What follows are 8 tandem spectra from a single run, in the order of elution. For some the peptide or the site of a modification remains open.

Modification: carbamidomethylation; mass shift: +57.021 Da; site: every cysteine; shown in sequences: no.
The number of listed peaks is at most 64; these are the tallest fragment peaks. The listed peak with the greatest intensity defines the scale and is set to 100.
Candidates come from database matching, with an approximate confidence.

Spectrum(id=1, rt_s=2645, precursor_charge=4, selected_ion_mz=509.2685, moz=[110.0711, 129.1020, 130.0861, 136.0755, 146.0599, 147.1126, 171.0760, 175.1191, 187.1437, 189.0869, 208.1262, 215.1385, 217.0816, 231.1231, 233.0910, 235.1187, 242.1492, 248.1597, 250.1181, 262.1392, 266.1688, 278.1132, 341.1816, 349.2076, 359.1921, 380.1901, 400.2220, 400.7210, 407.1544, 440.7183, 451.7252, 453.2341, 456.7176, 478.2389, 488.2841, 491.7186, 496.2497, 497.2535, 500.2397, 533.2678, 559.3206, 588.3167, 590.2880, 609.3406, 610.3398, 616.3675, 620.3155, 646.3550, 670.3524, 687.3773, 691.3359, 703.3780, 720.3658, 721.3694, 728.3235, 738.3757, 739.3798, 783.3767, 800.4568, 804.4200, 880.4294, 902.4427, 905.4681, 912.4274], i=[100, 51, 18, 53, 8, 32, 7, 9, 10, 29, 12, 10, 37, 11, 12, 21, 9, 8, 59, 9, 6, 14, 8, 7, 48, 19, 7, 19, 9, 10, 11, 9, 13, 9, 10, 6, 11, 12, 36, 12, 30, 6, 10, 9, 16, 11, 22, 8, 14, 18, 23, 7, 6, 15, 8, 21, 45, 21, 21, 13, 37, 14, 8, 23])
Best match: unassigned

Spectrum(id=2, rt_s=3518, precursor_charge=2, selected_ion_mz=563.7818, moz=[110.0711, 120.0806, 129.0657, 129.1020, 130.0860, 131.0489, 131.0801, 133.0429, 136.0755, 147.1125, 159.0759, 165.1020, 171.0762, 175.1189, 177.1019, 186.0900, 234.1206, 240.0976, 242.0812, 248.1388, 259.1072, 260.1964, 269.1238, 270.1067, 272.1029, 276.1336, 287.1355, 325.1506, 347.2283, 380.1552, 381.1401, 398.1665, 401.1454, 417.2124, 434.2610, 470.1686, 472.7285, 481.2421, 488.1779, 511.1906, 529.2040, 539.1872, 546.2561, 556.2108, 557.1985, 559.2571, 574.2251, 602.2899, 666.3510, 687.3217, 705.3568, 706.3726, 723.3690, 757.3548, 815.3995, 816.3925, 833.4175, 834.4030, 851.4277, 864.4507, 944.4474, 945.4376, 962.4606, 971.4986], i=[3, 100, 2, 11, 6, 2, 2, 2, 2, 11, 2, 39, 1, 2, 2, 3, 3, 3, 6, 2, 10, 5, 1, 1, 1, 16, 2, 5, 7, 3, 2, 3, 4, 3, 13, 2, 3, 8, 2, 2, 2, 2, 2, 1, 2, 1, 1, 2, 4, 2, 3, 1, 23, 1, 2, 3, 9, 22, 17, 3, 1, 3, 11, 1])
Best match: FQQGTMSSLK
Conf.: 99%
Ion assignments: 120.0806 is immonium F, 129.1020 is y1-H2O, 130.0860 is y1-NH3, 131.0801 is GT-CO internal, 147.1125 is y1, 159.0759 is GT internal, 248.1388 is a2, 259.1072 is b2-NH3, 260.1964 is y2, 269.1238 is QGT-H2O internal, 276.1336 is b2, 287.1355 is QGT internal, 347.2283 is y3, 417.2124 is y8-H2O²⁺, 434.2610 is y4, 481.2421 is y9-H2O²⁺, 666.3510 is y6, 705.3568 is y7-H2O, 723.3690 is y7, 833.4175 is y8-H2O, 834.4030 is y8-NH3, 851.4277 is y8, 962.4606 is y9-NH3

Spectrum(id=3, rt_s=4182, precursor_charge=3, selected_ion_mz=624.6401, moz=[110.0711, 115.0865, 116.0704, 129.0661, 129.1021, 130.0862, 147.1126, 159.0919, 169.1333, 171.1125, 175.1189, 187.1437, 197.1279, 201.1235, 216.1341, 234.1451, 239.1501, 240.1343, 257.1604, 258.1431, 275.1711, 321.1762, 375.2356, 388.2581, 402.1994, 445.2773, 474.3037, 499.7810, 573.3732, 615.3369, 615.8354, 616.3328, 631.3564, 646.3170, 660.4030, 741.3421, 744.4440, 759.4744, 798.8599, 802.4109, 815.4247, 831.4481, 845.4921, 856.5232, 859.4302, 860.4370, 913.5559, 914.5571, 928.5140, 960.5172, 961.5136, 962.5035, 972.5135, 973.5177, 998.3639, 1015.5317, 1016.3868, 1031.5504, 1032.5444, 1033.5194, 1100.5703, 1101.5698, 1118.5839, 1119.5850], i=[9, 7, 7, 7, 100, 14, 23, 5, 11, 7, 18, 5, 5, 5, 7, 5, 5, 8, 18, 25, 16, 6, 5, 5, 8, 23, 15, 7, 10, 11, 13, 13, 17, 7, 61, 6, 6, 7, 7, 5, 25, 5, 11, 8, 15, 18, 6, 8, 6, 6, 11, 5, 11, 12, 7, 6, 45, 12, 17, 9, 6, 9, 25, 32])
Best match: AGEEERGDGDPVSVVTVR
Conf.: 90%
Ion assignments: 129.0661 is b2, 175.1189 is y1, 257.1604 is y2-NH3, 375.2356 is y3, 474.3037 is y4, 573.3732 is y5, 660.4030 is y6, 759.4744 is y7, 856.5232 is y8, 1016.3868 is b10
Probable co-eluting peptide: KSADTLWGIQK/2 at m/z 623.84, with 147.1126 is y1, 216.1341 is b2, 275.1711 is y2, 388.2581 is y3, 402.1994 is b4, 445.2773 is y4, 616.3328 is b6, 631.3564 is y5, 744.4440 is y6, 802.4109 is b7, 845.4921 is y7, 859.4302 is b8, 960.5172 is y8, 972.5135 is b9, 1031.5504 is y9, 1100.5703 is b10, 1118.5839 is y10

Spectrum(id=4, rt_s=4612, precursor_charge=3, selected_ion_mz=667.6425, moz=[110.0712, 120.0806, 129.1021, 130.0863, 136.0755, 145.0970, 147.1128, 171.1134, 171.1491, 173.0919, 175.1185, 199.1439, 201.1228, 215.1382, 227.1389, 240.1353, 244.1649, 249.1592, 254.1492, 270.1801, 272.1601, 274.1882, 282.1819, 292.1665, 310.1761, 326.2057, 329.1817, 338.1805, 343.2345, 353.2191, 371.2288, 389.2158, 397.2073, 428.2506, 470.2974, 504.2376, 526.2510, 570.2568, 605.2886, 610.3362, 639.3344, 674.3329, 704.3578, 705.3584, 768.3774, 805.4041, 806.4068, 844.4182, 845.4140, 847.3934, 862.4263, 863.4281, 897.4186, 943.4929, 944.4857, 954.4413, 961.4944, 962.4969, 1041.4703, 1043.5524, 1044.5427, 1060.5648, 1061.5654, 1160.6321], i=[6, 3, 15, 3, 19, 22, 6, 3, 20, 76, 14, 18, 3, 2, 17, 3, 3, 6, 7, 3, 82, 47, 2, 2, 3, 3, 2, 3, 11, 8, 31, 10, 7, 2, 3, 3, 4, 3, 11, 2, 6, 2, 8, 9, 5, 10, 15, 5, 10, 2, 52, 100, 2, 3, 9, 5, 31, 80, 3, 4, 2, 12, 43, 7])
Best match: LYKYDYNSGEELESYK
Conf.: 90%
Ion assignments: 129.1021 is y1-H2O, 130.0863 is y1-NH3, 136.0755 is immonium Y, 147.1128 is y1, 249.1592 is a2, 292.1665 is y2-H2O, 310.1761 is y2, 397.2073 is y3, 526.2510 is y4, 639.3344 is y5, 768.3774 is y6, 897.4186 is y7, 954.4413 is y8, 1041.4703 is y9
Probable co-eluting peptide: TAVVVGTVTDDVR/2 at m/z 666.36, with 173.0919 is b2, 175.1185 is y1, 272.1601 is b3, 274.1882 is y2, 371.2288 is b4, 389.2158 is y3, 470.2974 is b5, 504.2376 is y4, 605.2886 is y5, 704.3578 is y6, 805.4041 is y7, 862.4263 is y8, 961.4944 is y9, 1060.5648 is y10

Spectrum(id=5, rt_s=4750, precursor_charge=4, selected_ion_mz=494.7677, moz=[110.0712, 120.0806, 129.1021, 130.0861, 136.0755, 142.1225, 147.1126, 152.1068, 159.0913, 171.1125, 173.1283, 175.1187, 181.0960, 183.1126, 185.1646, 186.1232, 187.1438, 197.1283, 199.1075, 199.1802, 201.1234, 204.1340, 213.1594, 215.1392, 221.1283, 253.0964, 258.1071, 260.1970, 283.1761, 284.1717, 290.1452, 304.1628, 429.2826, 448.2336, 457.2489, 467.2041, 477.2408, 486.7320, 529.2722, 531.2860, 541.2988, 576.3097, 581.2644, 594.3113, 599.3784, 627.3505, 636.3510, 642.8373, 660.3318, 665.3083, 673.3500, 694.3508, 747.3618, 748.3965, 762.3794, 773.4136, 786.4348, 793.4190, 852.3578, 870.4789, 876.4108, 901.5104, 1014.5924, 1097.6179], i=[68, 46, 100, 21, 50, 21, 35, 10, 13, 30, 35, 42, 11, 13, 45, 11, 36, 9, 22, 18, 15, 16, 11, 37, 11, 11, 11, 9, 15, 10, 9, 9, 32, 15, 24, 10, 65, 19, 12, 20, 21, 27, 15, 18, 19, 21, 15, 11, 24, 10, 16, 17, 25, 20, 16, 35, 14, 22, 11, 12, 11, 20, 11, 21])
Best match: LTPTPTHMPTILDEPGKK
Conf.: 90%
Ion assignments: 110.0712 is immonium H, 129.1021 is y1-H2O, 130.0861 is y1-NH3, 147.1126 is y1, 187.1438 is a2, 197.1283 is b2-H2O, 215.1392 is b2, 283.1761 is PGK internal, 429.2826 is y4, 467.2041 is PTHM internal, 541.2988 is y5-NH3, 665.3083 is PTPTHM internal, 673.3500 is y6, 748.3965 is b7, 773.4136 is y14-H2O²⁺, 786.4348 is y7, 1097.6179 is y10

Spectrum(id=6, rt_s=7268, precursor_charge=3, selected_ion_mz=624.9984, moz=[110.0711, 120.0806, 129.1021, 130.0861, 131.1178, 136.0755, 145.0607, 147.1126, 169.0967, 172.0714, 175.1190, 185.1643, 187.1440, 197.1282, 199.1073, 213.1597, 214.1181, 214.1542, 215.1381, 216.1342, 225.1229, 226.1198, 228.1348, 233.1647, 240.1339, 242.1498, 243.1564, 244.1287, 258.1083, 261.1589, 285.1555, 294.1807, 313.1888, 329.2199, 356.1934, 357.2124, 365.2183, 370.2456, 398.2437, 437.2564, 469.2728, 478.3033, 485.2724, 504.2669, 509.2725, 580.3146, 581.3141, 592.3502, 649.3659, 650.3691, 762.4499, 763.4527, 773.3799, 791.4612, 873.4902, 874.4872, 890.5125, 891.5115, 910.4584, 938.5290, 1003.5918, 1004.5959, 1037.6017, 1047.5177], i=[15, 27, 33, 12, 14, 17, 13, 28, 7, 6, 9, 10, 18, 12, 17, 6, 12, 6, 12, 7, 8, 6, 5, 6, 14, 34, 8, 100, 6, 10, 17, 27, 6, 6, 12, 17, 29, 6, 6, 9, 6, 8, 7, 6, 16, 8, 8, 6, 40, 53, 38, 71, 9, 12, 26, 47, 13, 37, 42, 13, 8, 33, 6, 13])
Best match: LTLGEALQHPFFACLR
Conf.: 90%
Ion assignments: 110.0711 is immonium H, 120.0806 is immonium F, 175.1190 is y1, 187.1440 is a2, 197.1282 is b2-H2O, 215.1381 is b2, 773.3799 is y13²⁺, 910.4584 is y7, 1047.5177 is y8

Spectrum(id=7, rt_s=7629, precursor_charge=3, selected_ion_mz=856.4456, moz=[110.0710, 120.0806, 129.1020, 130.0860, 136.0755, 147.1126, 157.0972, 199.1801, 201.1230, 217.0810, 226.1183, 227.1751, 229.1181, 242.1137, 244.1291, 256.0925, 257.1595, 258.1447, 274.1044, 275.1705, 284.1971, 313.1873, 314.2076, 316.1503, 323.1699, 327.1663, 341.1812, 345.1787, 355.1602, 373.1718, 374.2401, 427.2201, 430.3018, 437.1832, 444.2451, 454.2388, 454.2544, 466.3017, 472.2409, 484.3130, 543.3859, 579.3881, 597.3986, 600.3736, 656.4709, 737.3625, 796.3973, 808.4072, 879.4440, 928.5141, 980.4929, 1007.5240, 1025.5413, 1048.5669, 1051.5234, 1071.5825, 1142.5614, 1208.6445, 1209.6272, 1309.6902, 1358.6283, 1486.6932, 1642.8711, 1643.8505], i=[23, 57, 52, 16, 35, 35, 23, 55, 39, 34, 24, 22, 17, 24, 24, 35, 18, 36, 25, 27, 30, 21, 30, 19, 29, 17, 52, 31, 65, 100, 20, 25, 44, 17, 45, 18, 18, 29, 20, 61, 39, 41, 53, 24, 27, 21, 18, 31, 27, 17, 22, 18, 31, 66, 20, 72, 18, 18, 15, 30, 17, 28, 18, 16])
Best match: VGSEVPGSVISFVTHPWDVSLVQK
Conf.: 90%
Ion assignments: 110.0710 is immonium H, 120.0806 is immonium F, 129.1020 is a2, 130.0860 is y1-NH3, 147.1126 is y1, 157.0972 is b2, 226.1183 is b3-H2O, 242.1137 is PGS internal, 244.1291 is b3, 256.0925 is GSE-H2O internal, 257.1595 is y2-H2O, 258.1447 is y2-NH3, 274.1044 is GSE internal, 275.1705 is y2, 316.1503 is SEV internal, 341.1812 is VPGS internal, 345.1787 is a4, 355.1602 is b4-H2O, 373.1718 is b4, 374.2401 is y3, 444.2451 is a5, 472.2409 is b5, 1048.5669 is y19²⁺, 1071.5825 is y9, 1208.6445 is y10, 1309.6902 is y11, 1642.8711 is y14

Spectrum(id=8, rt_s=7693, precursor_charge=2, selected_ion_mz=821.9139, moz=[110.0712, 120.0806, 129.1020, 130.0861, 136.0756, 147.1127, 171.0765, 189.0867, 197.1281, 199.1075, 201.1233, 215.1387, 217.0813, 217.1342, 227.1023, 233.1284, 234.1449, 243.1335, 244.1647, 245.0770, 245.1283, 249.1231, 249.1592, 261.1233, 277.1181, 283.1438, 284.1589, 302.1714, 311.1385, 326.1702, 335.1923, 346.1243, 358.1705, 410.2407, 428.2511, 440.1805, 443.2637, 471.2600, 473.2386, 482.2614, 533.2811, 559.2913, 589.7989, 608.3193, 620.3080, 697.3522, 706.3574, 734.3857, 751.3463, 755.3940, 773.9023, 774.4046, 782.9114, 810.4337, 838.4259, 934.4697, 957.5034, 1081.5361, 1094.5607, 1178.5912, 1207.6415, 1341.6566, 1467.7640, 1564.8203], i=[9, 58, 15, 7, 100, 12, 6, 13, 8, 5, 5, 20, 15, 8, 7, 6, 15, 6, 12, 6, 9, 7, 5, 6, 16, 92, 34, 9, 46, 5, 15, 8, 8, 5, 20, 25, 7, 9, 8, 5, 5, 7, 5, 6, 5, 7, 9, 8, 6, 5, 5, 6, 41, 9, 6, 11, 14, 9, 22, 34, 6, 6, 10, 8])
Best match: TSIYPFLDFMPSPK
Conf.: 99%
Ion assignments: 120.0806 is immonium F, 129.1020 is y1-H2O, 130.0861 is y1-NH3, 136.0756 is immonium Y, 147.1127 is y1, 171.0765 is b2-H2O, 189.0867 is b2, 244.1647 is y2, 284.1589 is b3-H2O, 302.1714 is b3, 410.2407 is y4-H2O, 428.2511 is y4, 473.2386 is PFLD internal, 559.2913 is y5, 589.7989 is y10²⁺, 620.3080 is PFLDF internal, 706.3574 is y6, 751.3463 is PFLDFM internal, 934.4697 is y8, 1081.5361 is y9, 1178.5912 is y10, 1341.6566 is y11
Probable co-eluting peptide: YFEITDEPPYIHFLNTFTSK/3 at m/z 821.39, with 234.1449 is y2, 311.1385 is b2, 335.1923 is y3, 440.1805 is b3, 482.2614 is y4, 697.3522 is y6, 810.4337 is y7, 957.5034 is y8, 1094.5607 is y9, 1207.6415 is y10, 1467.7640 is y12, 1564.8203 is y13

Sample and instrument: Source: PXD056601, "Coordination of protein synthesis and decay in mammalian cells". Sample: Mus musculus. Digested with trypsin. The instrument in this experiment was Orbitrap Exploris 480; ions were fragmented by HCD.